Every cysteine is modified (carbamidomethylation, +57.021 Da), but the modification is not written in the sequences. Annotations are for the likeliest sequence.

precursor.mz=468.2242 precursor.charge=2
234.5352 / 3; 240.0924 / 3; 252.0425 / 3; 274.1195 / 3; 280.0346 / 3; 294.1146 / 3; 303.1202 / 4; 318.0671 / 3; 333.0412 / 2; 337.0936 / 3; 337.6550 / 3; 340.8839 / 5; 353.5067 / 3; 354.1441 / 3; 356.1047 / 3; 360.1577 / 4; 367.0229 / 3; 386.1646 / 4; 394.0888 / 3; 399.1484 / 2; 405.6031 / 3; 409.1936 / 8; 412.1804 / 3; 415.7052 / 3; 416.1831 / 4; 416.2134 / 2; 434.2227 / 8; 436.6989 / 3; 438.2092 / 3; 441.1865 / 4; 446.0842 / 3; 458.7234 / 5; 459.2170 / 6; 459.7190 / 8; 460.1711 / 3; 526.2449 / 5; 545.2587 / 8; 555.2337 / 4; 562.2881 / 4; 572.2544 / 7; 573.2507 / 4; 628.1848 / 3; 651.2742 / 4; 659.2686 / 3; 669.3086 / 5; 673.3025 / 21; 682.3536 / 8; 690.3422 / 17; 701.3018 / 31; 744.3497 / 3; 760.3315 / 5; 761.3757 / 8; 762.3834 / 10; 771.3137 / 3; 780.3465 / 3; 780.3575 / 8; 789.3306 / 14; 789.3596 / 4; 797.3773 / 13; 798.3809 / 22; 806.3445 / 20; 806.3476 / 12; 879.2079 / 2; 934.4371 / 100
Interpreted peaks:
m/z 434.2227: y4
m/z 562.2881: y5 +Q
m/z 690.3422: y7 +GA
m/z 761.3757: y8 +A
m/z 789.3306: b9
m/z 416.2134: y4-H2O
m/z 545.2587: y5-NH3
m/z 673.3025: y7-NH3
m/z 744.3497: y8-NH3
m/z 415.7052: y9-H2O++
m/z 771.3137: b9-H2O
m/z 459.2170: parent-H2O++
m/z 459.7190: parent-NH3++
m/z 386.1646: int GAQE
ID: SSAGAQEASK
Reliability: 99%
Mods: none
Calculated monoisotopic mass: 934.4356 Da
Precursor mass error: -1.9 ppm
Explained intensity: 23%
Cleavages seen: 5 of 9
From protein: Methyl-accepting chemotaxis protein (CCNA_00348, A0A0H3C535)
Order not shown by the fragments: G4-A5, E7-S9
Probable second peptide in the scan: HDRYESK, charge 2, m/z 467.72; its peaks: b3 409.1936, y4 526.2449, b4 572.2544, y5 682.3536, b5 701.3018, y6 797.3773

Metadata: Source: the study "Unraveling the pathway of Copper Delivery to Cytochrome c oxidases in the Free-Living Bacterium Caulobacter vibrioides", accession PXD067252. Organism: Caulobacter vibrioides NA1000. Sample details: strain: NA1000; material: whole cells. Protease: trypsin. Data were collected on timsTOF Pro.